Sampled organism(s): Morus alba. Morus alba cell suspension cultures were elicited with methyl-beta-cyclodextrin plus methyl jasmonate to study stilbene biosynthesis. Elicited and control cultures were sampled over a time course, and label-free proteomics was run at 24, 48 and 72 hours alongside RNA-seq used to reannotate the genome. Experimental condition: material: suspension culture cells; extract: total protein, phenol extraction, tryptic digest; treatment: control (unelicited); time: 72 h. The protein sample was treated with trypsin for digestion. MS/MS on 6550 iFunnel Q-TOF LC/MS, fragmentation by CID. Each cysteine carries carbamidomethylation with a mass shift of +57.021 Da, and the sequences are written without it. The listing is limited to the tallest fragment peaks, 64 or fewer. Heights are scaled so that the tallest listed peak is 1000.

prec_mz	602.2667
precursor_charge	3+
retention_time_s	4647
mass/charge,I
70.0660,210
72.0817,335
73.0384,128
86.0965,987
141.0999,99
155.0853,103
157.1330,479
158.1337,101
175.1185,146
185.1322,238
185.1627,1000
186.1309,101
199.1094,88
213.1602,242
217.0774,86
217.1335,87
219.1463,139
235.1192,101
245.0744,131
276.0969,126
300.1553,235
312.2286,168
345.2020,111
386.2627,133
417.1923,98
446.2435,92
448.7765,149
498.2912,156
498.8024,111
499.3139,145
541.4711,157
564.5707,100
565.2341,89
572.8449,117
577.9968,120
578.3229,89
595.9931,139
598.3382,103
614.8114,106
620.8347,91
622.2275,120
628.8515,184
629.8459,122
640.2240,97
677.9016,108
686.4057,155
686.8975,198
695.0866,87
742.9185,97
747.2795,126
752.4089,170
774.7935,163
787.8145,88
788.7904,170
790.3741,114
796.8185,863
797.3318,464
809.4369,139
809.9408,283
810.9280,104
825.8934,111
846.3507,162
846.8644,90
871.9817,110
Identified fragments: no ion series assigned
Peptide matches: no confident match
Measured neutral mass: 1803.778 Da